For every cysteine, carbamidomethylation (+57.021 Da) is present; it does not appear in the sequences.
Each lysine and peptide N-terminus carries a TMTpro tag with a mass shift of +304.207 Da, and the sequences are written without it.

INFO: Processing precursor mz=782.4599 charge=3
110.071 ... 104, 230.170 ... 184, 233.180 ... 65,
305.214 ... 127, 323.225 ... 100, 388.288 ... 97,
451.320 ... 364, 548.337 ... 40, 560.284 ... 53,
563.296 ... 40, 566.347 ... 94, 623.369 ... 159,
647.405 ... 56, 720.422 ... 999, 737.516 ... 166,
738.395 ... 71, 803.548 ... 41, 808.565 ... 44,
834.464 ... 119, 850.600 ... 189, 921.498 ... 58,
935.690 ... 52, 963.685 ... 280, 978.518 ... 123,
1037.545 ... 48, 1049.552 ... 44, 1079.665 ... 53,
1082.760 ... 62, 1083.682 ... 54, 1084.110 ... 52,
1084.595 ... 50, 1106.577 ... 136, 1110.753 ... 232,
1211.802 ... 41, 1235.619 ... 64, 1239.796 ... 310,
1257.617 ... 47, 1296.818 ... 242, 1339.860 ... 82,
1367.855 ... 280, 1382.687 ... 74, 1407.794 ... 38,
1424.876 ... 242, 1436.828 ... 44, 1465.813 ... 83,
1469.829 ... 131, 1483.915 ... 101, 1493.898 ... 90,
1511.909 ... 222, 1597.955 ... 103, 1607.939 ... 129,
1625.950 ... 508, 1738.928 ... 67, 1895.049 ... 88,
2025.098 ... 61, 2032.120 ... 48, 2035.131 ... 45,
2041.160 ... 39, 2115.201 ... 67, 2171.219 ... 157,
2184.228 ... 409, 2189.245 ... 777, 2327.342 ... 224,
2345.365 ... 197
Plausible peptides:
1. KLLFEGAGSNPGDK (confidence 99%)
Modified residues: only the fixed ones
Molecular formula: C87[13C]21H176N20[15N]6O30
Monoisotopic mass: 2344.3572 Da
Cleavages seen: 13 of 13
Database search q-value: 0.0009
Protein: ATPase H+ transporting V0 subunit D1 (Atp6v0d1, F7FFW7)
Residues: 337-350
Protein's organism: Rattus norvegicus
Precursor neutral mass: 2344.358 Da
Termini: one end was not made by the enzyme
What each peak is: y(1) = 451.320, y(2) = 566.347, y(3) = 623.369, y(4) = 720.422, y(5) = 834.464, y(6) = 921.498, y(7) = 978.518, y(8) = 1049.552, y(9) = 1106.577, y(10) = 1235.619, y(11) = 1382.687, b(1) = 737.516, b(2) = 850.600, b(3) = 963.685, b(4) = 1110.753, b(5) = 1239.796, b(6) = 1296.818, b(7) = 1367.855, b(8) = 1424.876, b(9) = 1511.909, b(10) = 1625.950, b(13) = 1895.049, y(2)-H2O = 548.337, b(9)-H2O = 1493.898, b(10)-H2O = 1607.939, a(3) = 935.690, a(4) = 1082.760, a(5) = 1211.802, a(7) = 1339.860, a(9) = 1483.915, a(10) = 1597.955, precursor = 2345.365, whole tag = 305.214

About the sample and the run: Species: Rattus norvegicus. Sample conditions: material: hippocampus; time: young adult (8 weeks old at start); tmt mix: ethanol gavage and water gavage rats; fraction: 15. Enzyme used for proteolysis: trypsin. Spectrometer: Q Exactive HF.